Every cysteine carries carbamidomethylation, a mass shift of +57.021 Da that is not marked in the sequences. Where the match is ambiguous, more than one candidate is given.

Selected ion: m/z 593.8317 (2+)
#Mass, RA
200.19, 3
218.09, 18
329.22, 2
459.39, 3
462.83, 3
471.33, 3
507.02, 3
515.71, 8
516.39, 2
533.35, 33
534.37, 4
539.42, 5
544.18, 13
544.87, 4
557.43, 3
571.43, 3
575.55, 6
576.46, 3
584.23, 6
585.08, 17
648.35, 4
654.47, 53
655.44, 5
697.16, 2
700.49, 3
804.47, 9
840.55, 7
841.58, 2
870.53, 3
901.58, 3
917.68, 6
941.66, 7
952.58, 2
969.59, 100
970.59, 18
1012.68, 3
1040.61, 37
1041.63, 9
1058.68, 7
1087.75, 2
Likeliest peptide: VGIIRDWEAK - almost certain, 99%
Mods: none
Formula: C54H87N15O15
Monoisotopic mass: 1185.6506 Da
Error: -1.5 ppm
Explained intensity: 87%
Backbone bonds with an ion: 9 of 9
Protein match: Small ribosomal subunit protein uS3 (rpsC, A6QJ86)
Peak labels: 200.19 is y2-H2O, 218.09 is y2, 329.22 is y3-H2O, 459.39 is y7++, 515.71 is y8++, 533.35 is y4, 534.37 is y4 isotope, 539.42 is b5, 544.18 is y9++, 585.08 is precursor-H2O++, 648.35 is y5, 654.47 is b6, 655.44 is b6 isotope, 804.47 is y6, 840.55 is b7, 841.58 is b7 isotope, 917.68 is y7, 941.66 is a8, 952.58 is b8-NH3, 969.59 is b8, 970.59 is b8 isotope, 1040.61 is b9, 1041.63 is b9 isotope, 1087.75 is y9

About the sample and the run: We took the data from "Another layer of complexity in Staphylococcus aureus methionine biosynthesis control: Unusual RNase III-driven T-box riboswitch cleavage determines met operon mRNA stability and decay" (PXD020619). Sample from Staphylococcus aureus subsp. aureus str. Newman. Digestion enzyme: trypsin. Fragment ions were generated by CID. The fragment scans are low resolution (about ±0.5 m/z).